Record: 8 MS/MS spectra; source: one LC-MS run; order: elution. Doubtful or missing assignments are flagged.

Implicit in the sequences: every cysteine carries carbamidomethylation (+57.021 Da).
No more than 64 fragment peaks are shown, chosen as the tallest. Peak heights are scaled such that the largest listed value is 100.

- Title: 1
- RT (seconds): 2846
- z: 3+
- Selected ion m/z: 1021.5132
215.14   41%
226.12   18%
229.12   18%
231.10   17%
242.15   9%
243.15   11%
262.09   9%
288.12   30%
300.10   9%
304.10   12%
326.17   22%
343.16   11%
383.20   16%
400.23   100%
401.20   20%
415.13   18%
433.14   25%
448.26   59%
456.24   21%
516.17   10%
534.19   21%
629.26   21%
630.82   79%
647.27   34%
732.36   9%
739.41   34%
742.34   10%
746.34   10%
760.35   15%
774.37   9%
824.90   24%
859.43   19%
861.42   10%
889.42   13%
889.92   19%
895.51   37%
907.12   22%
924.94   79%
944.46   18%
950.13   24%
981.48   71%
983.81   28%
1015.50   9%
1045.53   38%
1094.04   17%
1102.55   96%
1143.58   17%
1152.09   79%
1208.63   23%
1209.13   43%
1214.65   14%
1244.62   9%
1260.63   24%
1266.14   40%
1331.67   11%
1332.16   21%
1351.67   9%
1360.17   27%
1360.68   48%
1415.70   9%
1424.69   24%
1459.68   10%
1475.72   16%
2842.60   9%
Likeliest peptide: ITEGMDIVNKIAETATDYSDRPLEPQR (99%)
Elemental formula: C130H212N36O47S
Theoretical neutral mass: 3061.5026 Da
Intensity explained: 88%
Protein match: Peptidyl-prolyl cis-trans isomerase (ppiB, C7G6M5)
Observed mass: 3061.518 Da
Matched peaks:
215.14	b2
226.12	int PQ
229.12	int DI
231.10	int TE
243.15	int NK
288.12	int TEG
304.10	int GMD
326.17	b3-H2O
383.20	y3-NH3
400.23	y3
401.20	b4
433.14	int EGMD
448.26	y7 2+
629.26	b6-H2O
630.82	y10 2+
647.27	b6
732.36	a7
739.41	y6
742.34	b7-H2O
760.35	b7
774.37	y13 2+
824.90	y14 2+
859.43	b8
889.42	y15 2+
895.51	y7
907.12	y24 3+
924.94	y16 2+
950.13	y25 3+
981.48	y17 2+
983.81	y26 3+
1015.50	precursor-H2O 3+
1045.53	y18 2+
1094.04	y19-NH3 2+
1102.55	y19 2+
1143.58	y20-NH3 2+
1152.09	y20 2+
1208.63	y21 2+
1209.13	y21 2+ 13C
1214.65	b11
1260.63	y10
1266.14	y22 2+
1331.67	y23 2+
1332.16	b24 2+
1351.67	y24-NH3 2+
1360.17	y24 2+
1360.68	y24 2+ 13C
1415.70	y25-H2O 2+
1424.69	y25 2+
1459.68	y12-NH3

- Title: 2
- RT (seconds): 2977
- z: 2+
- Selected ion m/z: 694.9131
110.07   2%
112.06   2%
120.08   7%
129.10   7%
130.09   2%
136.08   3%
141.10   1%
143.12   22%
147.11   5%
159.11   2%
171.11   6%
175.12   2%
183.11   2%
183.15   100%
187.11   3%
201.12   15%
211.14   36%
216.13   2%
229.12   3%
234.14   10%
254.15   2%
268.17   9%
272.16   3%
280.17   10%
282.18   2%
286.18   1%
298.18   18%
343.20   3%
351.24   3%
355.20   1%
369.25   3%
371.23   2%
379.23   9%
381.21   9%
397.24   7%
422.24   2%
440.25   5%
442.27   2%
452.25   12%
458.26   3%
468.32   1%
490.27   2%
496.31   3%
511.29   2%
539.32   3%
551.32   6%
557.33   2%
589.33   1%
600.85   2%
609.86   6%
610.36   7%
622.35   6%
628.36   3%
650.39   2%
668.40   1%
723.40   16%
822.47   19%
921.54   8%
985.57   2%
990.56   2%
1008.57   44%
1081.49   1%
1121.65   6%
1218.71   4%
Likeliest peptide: GIPISVVTAVAFSK (99%)
Elemental formula: C65H109N15O18
Theoretical neutral mass: 1387.8075 Da
Intensity explained: 87%
Observed mass: 1387.812 Da
Matched peaks:
120.08	immonium F
129.10	y1-H2O
130.09	y1-NH3
143.12	a2
147.11	y1
159.11	int SV-CO
171.11	b2
183.11	int IS-H2O
183.15	int IP-CO
187.11	int SV
201.12	int IS
211.14	int IP
216.13	y2-H2O
234.14	y2
254.15	int VTA-H2O
268.17	b3
272.16	int VTA
280.17	int PIS-H2O
286.18	int SVV
298.18	int PIS
343.20	int TAVA
371.23	int VVTA
381.21	y3
397.24	int PISV
452.25	y4
496.31	int PISVV
551.32	y5
600.85	y12-H2O 2+
609.86	y12 2+
610.36	y12 2+ 13C
622.35	y6
723.40	y7
822.47	y8
921.54	y9
990.56	y10-H2O
1008.57	y10
1121.65	y11
1218.71	y12

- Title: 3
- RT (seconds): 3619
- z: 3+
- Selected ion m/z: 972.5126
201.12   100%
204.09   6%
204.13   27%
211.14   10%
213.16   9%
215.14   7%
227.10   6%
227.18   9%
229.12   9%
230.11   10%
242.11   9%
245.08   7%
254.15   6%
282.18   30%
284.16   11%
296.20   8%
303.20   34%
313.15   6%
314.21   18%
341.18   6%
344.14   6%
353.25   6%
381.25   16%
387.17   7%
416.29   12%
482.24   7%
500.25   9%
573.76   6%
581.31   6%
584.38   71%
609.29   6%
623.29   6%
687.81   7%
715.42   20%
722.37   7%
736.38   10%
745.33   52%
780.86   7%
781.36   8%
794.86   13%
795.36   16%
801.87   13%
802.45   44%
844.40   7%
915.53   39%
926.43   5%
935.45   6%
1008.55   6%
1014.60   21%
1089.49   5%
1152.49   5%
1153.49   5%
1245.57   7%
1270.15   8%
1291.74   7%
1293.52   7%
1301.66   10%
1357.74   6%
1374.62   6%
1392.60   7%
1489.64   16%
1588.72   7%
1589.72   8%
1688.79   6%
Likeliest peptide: SILPVSGMIHGM[Oxidation]YGVEDVVLSMPAIVGK (45%); alternatively SILPVSGM[Oxidation]IHGMYGVEDVVLSMPAIVGK (40%)
Observed mass: 2914.516 Da
Matched peaks under the best match:
201.12	b2
204.13	y2
211.14	int LP
213.16	int VL
227.18	int IL
229.12	int VE
245.08	int ED
282.18	int PAI
284.16	int PVS
296.20	b3-H2O
303.20	y3
314.21	b3
341.18	int PVSG
344.14	int VED
381.25	int PAIV
387.17	int SMPA
416.29	y4
584.38	y6
715.42	y7
802.45	y8
915.53	y9
1014.60	y10
1301.66	y25 2+
1357.74	y13

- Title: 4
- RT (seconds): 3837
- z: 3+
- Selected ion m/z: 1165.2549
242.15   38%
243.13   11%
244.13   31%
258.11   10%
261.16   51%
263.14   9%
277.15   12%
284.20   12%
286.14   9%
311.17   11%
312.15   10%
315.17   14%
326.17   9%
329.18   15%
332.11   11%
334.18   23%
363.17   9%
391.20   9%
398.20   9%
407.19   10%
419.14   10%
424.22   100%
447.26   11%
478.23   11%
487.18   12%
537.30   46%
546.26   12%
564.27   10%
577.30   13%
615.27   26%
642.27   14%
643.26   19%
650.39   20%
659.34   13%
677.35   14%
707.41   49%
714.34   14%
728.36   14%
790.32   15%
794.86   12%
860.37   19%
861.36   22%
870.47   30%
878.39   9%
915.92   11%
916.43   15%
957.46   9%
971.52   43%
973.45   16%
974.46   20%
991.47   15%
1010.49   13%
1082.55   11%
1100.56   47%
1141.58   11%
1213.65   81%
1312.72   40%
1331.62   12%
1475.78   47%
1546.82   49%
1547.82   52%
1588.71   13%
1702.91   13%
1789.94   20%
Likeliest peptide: QLSSEDFALKNDAGEVSGVAYVLETYGLIYNK (50%); alternatively QLSSEDFALKNDAGEVSGVAYVLETYGIIYNK (50%)
Observed mass: 3492.743 Da
Matched peaks under the best match:
242.15	b2
243.13	int LE
244.13	y2-NH3
258.11	int AGE
261.16	y2
263.14	int YV
277.15	int IY
284.20	int GLI
286.14	int GEV
311.17	b3-H2O
312.15	b3-NH3
315.17	int SGVA
329.18	b3
332.11	int SED
334.18	int VAY
391.20	int IYN
398.20	b4-H2O
407.19	y3-NH3
419.14	int SSED
424.22	y3
447.26	int AYVL
537.30	y4
642.27	b6-H2O
643.26	b6-NH3
650.39	y5
707.41	y6
790.32	b7-NH3
794.86	b15-NH3 2+
860.37	b8-H2O
861.36	b8-NH3
870.47	y7
878.39	b8
915.92	b18-H2O 2+
916.43	b18-NH3 2+
971.52	y8
973.45	b9-H2O
974.46	b19 2+
991.47	b9
1082.55	y9-H2O
1100.56	y9
1213.65	y10
1312.72	y11
1331.62	b12-NH3
1475.78	y12
1546.82	y13
1547.82	y13 13C
1588.71	b15-NH3
1702.91	y15
1789.94	y16

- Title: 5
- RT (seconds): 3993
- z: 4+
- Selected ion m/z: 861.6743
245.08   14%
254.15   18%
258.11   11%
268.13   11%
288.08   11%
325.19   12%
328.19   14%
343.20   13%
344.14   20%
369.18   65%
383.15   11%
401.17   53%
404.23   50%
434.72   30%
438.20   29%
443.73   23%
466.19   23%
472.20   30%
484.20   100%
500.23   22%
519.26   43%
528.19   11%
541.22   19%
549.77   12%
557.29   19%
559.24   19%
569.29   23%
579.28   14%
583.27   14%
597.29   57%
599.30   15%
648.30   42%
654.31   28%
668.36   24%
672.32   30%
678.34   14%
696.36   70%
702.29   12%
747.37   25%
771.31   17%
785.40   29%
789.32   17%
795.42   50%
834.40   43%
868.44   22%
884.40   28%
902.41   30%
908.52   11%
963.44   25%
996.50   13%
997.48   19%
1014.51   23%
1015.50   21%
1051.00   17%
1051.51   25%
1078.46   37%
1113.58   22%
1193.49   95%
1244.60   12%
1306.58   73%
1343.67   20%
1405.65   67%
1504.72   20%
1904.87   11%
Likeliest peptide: TEPSTDASILTQVPVGDDLVVIDDESVEDWAK (99%)
Elemental formula: C149H235N35O58
Theoretical neutral mass: 3442.6515 Da
Intensity explained: 65%
Protein match: Gamma-DL-glutamyl hydrolase (pgdS, C7G5B1)
Observed mass: 3442.668 Da
Matched peaks:
245.08	int DE
254.15	int PVG
288.08	int GDD
325.19	int QVP
328.19	int DLV
343.20	int LTQ
344.14	int DDL
369.18	int PVGD
401.17	int PSTD
404.23	y3
472.20	int PSTDA
484.20	int PVGDD
519.26	y4
559.24	int PSTDAS
597.29	int PVGDDL
648.30	y5
702.29	b7
747.37	y6
771.31	b8-H2O
789.32	b8
834.40	y7
884.40	b9-H2O
902.41	b9
963.44	y8
997.48	b10-H2O
1015.50	b10
1051.00	y19 2+
1051.51	y19 2+ 13C
1078.46	y9
1193.49	y10
1244.60	b12
1306.58	y11
1343.67	b13
1405.65	y12
1504.72	y13
1904.87	y17

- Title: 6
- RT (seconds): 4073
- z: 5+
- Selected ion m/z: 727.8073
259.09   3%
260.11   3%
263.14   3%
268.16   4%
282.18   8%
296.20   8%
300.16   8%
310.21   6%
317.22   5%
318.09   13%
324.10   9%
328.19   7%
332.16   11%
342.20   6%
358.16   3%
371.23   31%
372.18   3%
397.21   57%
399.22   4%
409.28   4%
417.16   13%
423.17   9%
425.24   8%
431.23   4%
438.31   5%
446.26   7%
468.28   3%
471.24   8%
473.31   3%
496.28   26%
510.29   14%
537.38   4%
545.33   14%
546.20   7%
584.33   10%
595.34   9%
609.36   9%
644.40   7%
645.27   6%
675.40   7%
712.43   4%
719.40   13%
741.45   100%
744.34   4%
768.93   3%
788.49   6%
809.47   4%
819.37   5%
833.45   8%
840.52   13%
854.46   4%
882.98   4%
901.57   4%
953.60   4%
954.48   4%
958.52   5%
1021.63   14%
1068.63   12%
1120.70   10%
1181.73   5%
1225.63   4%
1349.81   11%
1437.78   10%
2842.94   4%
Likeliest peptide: LVEELKPLVVSDDVEVVYCVPAIDIVPVVEAVK (99%)
Elemental formula: C167H276N36O51S
Theoretical neutral mass: 3633.9831 Da
Intensity explained: 87%
Protein match: Triosephosphate isomerase (tpiA, C7GDN1)
Observed mass: 3634.000 Da
Matched peaks:
259.09	int EE
260.11	int CV
263.14	int VY
268.16	int VPA
282.18	int PAI
296.20	int VPV
300.16	int AID
310.21	int PLV
317.22	y3
318.09	int SDD
324.10	int YC
328.19	int VEV
342.20	b3
358.16	int VEE
371.23	y7 2+
372.18	int EEL
397.21	int PAID
399.22	int VVEA
409.28	int PLVV
417.16	int VSDD
423.17	int VYC
425.24	int DIVP
438.31	int KPLV
446.26	y4
468.28	int ELKP
471.24	b4
496.28	int PVVEA
510.29	int PAIDI
545.33	y5
584.33	b5
595.34	int PVVEAV
609.36	int PAIDIV
644.40	y6
675.40	y13 2+
712.43	b6
719.40	b13 2+
741.45	y7
768.93	b14 2+
809.47	b7
833.45	b15 2+
840.52	y8
882.98	b16 2+
953.60	y9
1021.63	b9
1068.63	y10
1120.70	b10
1349.81	y13
1437.78	b13

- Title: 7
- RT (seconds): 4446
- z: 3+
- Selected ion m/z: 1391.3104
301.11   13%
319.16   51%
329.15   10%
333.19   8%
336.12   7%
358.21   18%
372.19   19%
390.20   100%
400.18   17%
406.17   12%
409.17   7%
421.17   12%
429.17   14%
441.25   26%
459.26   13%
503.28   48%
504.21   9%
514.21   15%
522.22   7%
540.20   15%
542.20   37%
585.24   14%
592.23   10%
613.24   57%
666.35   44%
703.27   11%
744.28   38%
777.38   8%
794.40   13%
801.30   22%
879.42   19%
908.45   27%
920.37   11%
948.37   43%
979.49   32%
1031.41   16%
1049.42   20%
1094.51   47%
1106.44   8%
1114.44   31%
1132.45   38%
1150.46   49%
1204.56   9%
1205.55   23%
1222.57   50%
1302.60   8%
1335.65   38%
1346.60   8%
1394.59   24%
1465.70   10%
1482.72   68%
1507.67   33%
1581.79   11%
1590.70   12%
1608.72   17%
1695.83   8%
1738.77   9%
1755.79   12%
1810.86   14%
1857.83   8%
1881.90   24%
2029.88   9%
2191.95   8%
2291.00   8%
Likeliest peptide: DSMAHAMGFTTPFLTFTGDYVADNVFIQDANQYIADGK (99%)
Elemental formula: C187H271N45O60S2
Theoretical neutral mass: 4170.8979 Da
Intensity explained: 86%
Protein match: ABC transporter, solute-binding protein (RIL182_01586, C7G847)
Observed mass: 4170.909 Da
Matched peaks:
301.11	int ADN
319.16	y3
329.15	int DNV
336.12	int GDY
358.21	int PFL
372.19	y4-H2O
390.20	y4
400.18	int VADN
406.17	int NQY
421.17	int FTGD
429.17	int QDAN
459.26	int TPFL
503.28	y5
514.21	a5
542.20	b5
585.24	a6
613.24	b6
666.35	y6
744.28	b7
777.38	y7-NH3
794.40	y7
801.30	b8
908.45	y8
920.37	a9
948.37	b9
979.49	y9
1031.41	b10-H2O
1049.42	b10
1094.51	y10
1132.45	b11-H2O
1150.46	b11
1204.56	y11-H2O
1205.55	y11-NH3
1222.57	y11
1335.65	y12
1394.59	b13
1465.70	y13-NH3
1482.72	y13
1507.67	b14
1581.79	y14
1590.70	b15-H2O
1608.72	b15
1695.83	y15
1755.79	b16
1810.86	y16
1881.90	y17
2191.95	b20
2291.00	b21

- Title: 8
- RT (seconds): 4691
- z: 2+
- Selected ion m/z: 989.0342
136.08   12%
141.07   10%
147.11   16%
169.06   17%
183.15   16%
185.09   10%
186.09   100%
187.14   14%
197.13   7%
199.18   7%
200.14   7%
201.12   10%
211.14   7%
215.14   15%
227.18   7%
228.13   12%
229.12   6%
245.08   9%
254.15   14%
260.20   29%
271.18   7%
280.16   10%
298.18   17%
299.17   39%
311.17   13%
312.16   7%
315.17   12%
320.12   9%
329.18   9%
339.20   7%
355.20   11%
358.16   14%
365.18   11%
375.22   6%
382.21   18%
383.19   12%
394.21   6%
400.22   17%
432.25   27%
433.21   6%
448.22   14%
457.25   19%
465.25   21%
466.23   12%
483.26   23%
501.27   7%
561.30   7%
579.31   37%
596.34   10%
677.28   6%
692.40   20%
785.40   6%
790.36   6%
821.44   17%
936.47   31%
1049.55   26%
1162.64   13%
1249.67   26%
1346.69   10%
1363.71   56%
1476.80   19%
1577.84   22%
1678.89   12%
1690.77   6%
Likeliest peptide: ANLTTINSLIDELFGDIK (99%)
Elemental formula: C88H145N21O30
Theoretical neutral mass: 1976.0466 Da
Intensity explained: 77%
Protein match: Cell envelope-like function transcriptional attenuator common domain protein (yvhJ, C7G773)
Observed mass: 1976.054 Da
Matched peaks:
147.11	y1
169.06	b2-NH3
186.09	b2
187.14	int LT-CO
197.13	int LT-H2O
199.18	int LI-CO
200.14	int NL-CO
201.12	int SL
215.14	int LT
227.18	int LI
228.13	int NL
229.12	int ID
245.08	int DE
260.20	y2
271.18	a3
299.17	b3
311.17	int NLT-H2O
315.17	int INS
320.12	int FGD
329.18	int NLT
358.16	int IDE
375.22	y3
382.21	b4-H2O
383.19	b4-NH3
400.22	b4
432.25	y4
433.21	int LFGD
483.26	b5-H2O
501.27	b5
561.30	y5-H2O
579.31	y5
596.34	b6-H2O
692.40	y6
821.44	y7
936.47	y8
1049.55	y9
1162.64	y10
1249.67	y11
1346.69	y12-NH3
1363.71	y12
1476.80	y13
1577.84	y14
1678.89	y15

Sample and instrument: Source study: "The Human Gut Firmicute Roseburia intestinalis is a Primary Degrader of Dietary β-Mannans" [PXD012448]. Sampled organism(s): Roseburia intestinalis L1-82. The study asks how the gut Firmicute Roseburia intestinalis degrades dietary β-mannans. Cultures grown on YCFA with glucose or acetylated galactoglucomannan (AcGGM) as sole carbon source were compared by label-free proteomics of gel-fractionated proteins. The sample: strain: L1-82; genome: PRJNA30005; medium: YCFA with 0.5% glucose; time: mid-exponential phase. The enzyme used for digestion was trypsin. Note that the data were acquired on Q Exactive with HCD fragmentation.